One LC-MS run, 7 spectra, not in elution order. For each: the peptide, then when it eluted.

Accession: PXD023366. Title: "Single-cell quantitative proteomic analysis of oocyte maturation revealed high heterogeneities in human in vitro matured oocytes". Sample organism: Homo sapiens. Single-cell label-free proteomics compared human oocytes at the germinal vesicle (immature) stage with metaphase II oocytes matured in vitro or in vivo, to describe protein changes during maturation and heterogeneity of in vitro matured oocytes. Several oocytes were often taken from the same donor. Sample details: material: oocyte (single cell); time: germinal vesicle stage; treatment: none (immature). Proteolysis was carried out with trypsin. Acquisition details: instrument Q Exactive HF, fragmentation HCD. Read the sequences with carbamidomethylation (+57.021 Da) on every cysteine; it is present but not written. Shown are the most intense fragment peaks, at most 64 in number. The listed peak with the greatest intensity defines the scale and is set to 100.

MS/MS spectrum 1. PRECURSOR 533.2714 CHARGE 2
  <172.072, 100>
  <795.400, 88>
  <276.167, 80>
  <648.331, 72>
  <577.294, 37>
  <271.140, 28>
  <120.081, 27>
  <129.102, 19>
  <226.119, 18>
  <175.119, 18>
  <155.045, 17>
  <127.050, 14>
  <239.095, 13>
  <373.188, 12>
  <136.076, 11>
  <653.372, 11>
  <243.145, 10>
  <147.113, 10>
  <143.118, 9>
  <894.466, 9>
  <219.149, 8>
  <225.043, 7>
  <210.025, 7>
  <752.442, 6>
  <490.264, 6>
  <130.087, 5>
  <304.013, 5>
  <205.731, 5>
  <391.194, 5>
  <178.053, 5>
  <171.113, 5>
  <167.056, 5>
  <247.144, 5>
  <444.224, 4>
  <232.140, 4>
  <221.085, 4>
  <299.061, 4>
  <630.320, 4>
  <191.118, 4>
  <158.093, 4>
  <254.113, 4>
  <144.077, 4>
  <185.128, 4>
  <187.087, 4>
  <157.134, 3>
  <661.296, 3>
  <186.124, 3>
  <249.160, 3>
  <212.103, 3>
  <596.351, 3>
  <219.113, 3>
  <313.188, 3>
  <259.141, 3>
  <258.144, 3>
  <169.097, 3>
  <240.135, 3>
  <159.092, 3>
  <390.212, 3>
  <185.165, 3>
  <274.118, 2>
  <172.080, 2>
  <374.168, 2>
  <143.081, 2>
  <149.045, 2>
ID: GNVFASVDTR [99%]
Marked peaks:
imm(F)	120.081
a2	144.077
b2-NH3	155.045
y1-NH3	158.093
b2	172.072
y1	175.119
internal FA-CO	191.118
internal FA	219.113
internal VF-CO	219.149
internal ASV-H2O	240.135
a3	243.145
internal VF	247.144
b3-NH3	254.113
internal ASV	258.144
y2-NH3	259.141
b3	271.140
y2	276.167
y3-H2O	373.188
y3-NH3	374.168
y3	391.194
y4	490.264
y5	577.294
y6-H2O	630.320
y6	648.331
y7	795.400
y8	894.466
Recorded at 20.3 min

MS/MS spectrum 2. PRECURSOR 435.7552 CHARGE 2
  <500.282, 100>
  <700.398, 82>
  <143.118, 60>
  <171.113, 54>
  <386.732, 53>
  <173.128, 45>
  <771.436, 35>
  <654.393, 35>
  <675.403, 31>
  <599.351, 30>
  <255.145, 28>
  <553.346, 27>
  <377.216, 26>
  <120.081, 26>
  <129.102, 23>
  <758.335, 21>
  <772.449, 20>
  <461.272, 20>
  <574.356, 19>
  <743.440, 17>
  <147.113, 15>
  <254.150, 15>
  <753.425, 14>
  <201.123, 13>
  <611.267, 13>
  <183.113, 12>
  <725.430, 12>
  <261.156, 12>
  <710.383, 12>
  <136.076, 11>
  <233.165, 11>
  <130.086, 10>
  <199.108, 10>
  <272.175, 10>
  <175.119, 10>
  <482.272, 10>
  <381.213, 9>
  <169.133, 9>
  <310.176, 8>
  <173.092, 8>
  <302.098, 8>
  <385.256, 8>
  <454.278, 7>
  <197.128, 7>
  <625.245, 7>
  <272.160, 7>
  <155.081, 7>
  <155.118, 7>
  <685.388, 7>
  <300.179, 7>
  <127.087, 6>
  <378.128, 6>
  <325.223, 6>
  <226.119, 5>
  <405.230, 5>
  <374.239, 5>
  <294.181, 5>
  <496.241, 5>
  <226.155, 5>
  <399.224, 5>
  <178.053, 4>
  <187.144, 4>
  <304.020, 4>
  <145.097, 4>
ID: VDLATVPR [98%]
Marked peaks:
y1	175.119
y2-NH3	255.145
y2	272.175
b3-H2O	310.176
y7-H2O++	377.216
b4-H2O	381.213
b4	399.224
y4-H2O	454.278
y7-H2O	753.425
y7	771.436
Likely interfering peptide: VPTISINK, 2+, precursor 436.27. Ions: y1 147.113, b2 197.128, y2 261.156, y3 374.239, y4 461.272, y5 574.356, y6 675.403
Recorded at 17.9 min

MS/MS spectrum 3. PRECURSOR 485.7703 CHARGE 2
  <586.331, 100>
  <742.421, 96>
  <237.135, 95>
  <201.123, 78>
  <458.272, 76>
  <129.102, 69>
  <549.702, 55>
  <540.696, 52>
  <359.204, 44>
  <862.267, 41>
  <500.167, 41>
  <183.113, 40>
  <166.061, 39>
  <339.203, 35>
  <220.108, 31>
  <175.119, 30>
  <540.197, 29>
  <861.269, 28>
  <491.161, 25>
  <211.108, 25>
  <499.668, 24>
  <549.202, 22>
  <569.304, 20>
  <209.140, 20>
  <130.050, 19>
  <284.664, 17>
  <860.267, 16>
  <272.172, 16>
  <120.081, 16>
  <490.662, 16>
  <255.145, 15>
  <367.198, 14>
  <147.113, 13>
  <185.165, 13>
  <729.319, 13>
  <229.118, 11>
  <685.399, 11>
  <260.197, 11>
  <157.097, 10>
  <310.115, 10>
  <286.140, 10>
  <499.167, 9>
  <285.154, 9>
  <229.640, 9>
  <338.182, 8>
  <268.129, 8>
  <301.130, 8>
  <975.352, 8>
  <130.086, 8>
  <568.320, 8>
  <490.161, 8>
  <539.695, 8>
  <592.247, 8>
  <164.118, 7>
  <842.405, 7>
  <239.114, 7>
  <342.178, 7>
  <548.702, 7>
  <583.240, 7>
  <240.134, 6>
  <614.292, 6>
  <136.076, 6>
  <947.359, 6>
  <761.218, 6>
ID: EVGVQVSPR [99%]
Marked peaks:
y1	175.119
a2	201.123
b2-H2O	211.108
b2	229.118
y4++	229.640
y2-NH3	255.145
b3-H2O	268.129
y2	272.172
y5-H2O++	284.664
y5-NH3++	285.154
b3	286.140
y3-NH3	342.178
y3	359.204
b4-H2O	367.198
y4	458.272
y5-H2O	568.320
y5-NH3	569.304
y5	586.331
y6	685.399
y7	742.421
Recorded at 12.1 min

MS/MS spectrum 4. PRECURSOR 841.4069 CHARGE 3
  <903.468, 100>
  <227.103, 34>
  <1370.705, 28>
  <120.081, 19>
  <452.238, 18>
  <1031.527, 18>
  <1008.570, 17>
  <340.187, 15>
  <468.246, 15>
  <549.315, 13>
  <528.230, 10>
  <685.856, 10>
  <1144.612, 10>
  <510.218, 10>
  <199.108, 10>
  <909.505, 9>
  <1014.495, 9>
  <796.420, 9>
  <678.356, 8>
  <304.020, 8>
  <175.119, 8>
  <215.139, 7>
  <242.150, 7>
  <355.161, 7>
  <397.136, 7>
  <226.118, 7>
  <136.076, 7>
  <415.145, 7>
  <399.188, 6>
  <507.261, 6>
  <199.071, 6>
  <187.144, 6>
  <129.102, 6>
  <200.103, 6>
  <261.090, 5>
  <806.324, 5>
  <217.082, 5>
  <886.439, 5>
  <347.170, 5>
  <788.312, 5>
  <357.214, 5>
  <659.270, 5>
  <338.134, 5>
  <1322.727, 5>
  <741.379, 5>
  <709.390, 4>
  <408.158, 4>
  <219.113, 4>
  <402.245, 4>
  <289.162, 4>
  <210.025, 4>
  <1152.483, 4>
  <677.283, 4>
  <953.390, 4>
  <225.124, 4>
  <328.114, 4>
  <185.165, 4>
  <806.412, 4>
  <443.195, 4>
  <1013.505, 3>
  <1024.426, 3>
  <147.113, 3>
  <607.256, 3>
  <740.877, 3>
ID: ESESLMEFAQPEIQPQEFLNR [99%]
Marked peaks:
imm(F)	120.081
y1	175.119
b2-H2O	199.071
internal PE-CO	199.108
internal AQ	200.103
b2	217.082
internal FA	219.113
internal QP	226.118
internal PE	227.103
internal IQ	242.150
internal ME	261.090
y2	289.162
b3-H2O	328.114
internal PEI	340.187
internal FAQ	347.170
internal QPE	355.161
y3	402.245
internal MEF	408.158
b4-H2O	415.145
y7++	452.238
internal QPEI	468.246
y8-H2O++	507.261
b5-H2O	528.230
y4	549.315
b6-H2O	659.270
b6	677.283
y5	678.356
y11++	685.856
y12-H2O++	740.877
y12-NH3++	741.379
b7-H2O	788.312
b7	806.324
y6	806.412
y7-NH3	886.439
y7	903.468
b8	953.390
y8-NH3	1014.495
b9	1024.426
y8	1031.527
y9	1144.612
b10	1152.483
y11	1370.705
Recorded at 78.5 min

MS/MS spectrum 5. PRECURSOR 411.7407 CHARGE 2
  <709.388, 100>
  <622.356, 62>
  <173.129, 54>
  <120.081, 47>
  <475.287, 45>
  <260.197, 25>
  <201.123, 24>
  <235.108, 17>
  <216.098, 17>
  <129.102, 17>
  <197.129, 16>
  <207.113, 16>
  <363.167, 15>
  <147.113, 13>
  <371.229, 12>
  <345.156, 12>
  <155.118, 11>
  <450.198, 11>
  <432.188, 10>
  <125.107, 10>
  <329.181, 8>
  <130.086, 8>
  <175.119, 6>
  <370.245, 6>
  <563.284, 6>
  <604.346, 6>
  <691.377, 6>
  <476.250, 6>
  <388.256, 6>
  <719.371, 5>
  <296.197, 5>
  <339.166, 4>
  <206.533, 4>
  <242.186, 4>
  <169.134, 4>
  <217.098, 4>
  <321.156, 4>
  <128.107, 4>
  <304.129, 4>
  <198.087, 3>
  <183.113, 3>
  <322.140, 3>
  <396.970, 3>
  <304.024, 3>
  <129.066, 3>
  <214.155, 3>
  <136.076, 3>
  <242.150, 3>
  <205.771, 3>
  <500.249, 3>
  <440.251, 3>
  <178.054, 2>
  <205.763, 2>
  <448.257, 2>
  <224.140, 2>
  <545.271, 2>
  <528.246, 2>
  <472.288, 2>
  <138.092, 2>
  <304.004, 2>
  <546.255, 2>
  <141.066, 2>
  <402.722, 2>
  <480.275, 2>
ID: LSFSQLK [99%]
Marked peaks:
imm(F)	120.081
y1-H2O	129.102
y1-NH3	130.086
y1	147.113
a2	173.129
b2-H2O	183.113
internal SQ-H2O	198.087
b2	201.123
internal SF-CO	207.113
internal QL-CO	214.155
internal SQ	216.098
internal SF-H2O	217.098
internal SF	235.108
internal QL	242.150
y2-H2O	242.186
y2	260.197
internal SFS-H2O	304.129
internal SFS	322.140
internal SQL	329.181
internal FSQ-H2O	345.156
internal FSQ	363.167
y3-H2O	370.245
y3-NH3	371.229
y3	388.256
internal SFSQ	450.198
y4	475.287
internal FSQL	476.250
b5-H2O	545.271
b5-NH3	546.255
b5	563.284
y5-H2O	604.346
y5	622.356
y6-H2O	691.377
y6	709.388
Recorded at 22.8 min

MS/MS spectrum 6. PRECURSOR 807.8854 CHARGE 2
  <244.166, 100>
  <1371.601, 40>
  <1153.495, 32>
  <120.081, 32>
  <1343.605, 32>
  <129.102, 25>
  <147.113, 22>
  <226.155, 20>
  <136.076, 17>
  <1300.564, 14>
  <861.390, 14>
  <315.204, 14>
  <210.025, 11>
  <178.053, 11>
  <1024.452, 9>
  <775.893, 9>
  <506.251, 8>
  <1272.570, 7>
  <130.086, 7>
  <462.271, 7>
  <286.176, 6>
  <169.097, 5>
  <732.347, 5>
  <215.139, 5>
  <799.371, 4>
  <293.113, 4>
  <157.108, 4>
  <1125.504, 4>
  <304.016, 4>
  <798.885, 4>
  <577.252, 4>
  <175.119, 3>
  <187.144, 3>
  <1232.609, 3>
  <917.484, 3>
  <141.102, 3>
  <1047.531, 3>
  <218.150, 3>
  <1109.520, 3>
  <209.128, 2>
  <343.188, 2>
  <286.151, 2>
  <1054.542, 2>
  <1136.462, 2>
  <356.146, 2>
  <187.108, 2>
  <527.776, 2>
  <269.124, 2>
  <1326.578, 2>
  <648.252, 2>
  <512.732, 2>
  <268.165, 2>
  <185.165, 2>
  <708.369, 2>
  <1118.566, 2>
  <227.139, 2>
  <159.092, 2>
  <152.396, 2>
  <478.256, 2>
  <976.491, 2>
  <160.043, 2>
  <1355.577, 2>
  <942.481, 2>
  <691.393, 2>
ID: RWYPEEYEFAPK [99%]
Marked peaks:
imm(F)	120.081
y1-H2O	129.102
y1-NH3	130.086
imm(Y)	136.076
internal AP-CO	141.102
y1	147.113
imm(W)	159.092
internal AP	169.097
y2-H2O	226.155
y2-NH3	227.139
y2	244.166
internal EY	293.113
y3	315.204
b2	343.188
internal PEE	356.146
y4	462.271
a3	478.256
b3	506.251
b7++	512.732
b8++	577.252
internal PEEYE	648.252
b5	732.347
parent-H2O++	798.885
parent-NH3++	799.371
b6	861.390
b7	1024.452
y9	1109.520
a8	1125.504
b8-NH3	1136.462
b8	1153.495
y10	1272.570
b9	1300.564
a10	1343.605
b10	1371.601
Recorded at 34.2 min

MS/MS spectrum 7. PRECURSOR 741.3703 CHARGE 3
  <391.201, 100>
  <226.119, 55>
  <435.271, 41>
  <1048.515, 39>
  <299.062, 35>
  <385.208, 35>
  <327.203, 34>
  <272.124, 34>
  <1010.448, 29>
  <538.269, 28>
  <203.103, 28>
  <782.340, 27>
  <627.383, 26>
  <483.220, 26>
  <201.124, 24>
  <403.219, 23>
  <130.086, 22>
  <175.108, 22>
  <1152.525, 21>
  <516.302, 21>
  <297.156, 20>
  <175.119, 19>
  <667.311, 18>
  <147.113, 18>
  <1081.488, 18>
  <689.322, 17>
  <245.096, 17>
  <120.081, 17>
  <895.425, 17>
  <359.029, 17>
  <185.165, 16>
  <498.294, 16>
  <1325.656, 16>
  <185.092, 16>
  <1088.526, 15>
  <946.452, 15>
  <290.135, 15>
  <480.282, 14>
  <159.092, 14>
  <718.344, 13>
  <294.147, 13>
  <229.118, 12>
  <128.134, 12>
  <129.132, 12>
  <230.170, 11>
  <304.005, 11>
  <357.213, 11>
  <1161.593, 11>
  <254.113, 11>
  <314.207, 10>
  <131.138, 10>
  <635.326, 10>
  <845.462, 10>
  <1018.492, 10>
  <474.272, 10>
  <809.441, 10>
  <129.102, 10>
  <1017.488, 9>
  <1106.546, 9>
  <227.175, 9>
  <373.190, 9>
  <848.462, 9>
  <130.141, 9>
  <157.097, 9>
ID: TTSLILDTPQAADLDEFPM[Oxidation]K [99%]
Marked peaks:
imm(F)	120.081
y1-H2O	129.102
y1-NH3	130.086
y1	147.113
a2	175.108
b2-H2O	185.092
internal SL	201.124
b2	203.103
internal PQ	226.119
internal LI	227.175
internal LD	229.118
internal PM[Oxidation]	245.096
b3-H2O	272.124
b3	290.135
y2	294.147
internal PQA	297.156
internal SLI	314.207
y3-CH4SO	327.203
y3-H2O	373.190
b4-H2O	385.208
y3	391.201
b4	403.219
y4-CH4SO	474.272
internal PQAAD	483.220
b5-H2O	498.294
b5	516.302
y4	538.269
y5	667.311
y12++	689.322
y6-CH4SO	718.344
y6	782.340
b8	845.462
y7	895.425
y8-CH4SO	946.452
y8	1010.448
y9-CH4SO	1017.488
y9-CH4SO 13C	1018.492
y9	1081.488
y10-CH4SO	1088.526
y10	1152.525
Recorded at 67.7 min